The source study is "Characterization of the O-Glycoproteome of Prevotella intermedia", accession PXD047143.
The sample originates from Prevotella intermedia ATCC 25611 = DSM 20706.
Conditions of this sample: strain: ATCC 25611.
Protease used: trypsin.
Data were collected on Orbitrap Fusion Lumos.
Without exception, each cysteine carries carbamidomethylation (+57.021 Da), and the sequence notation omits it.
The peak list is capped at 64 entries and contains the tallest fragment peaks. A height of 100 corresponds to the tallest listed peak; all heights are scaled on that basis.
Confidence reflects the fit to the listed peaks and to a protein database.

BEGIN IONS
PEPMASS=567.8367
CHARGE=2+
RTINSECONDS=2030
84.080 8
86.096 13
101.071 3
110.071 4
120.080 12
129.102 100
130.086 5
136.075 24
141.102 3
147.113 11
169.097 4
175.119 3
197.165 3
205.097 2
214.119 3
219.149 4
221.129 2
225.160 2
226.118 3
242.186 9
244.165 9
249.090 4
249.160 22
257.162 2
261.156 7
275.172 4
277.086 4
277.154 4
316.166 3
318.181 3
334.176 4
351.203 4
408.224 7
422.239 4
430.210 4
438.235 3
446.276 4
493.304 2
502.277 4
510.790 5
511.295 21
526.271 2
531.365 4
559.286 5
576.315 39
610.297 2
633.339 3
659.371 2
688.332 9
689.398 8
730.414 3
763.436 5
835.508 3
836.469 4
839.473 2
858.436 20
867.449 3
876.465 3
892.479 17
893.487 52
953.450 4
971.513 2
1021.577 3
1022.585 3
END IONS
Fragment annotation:
147.113	y1 +K
261.156	y2 +N
408.224	y3 +F
576.315	y5 +PA
689.398	y6 +L
836.469	y7 +F
893.487	y8 +G
1021.577	y9 +K
511.295	y9(2+)
242.186	b2 +LK
446.276	b4 +GF
129.102	y1-H2O
130.086	y1-NH3
559.286	y5-NH3
876.465	y8-NH3
225.160	b2-NH3
316.166	int PAF
318.181	int GFL
430.210	int PAFN
84.080	imm. K-NH3
86.096	imm. L/I
120.080	imm. F
1022.585	y9 M+1
ID: LKGFLPAFNK, probability 0.99
Mods: none
Molecular formula: C56H87N13O12
Calculated mass: 1133.6597 Da
Precursor mass error: -0.8 ppm
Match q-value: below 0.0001
Observed mass: 1133.659 Da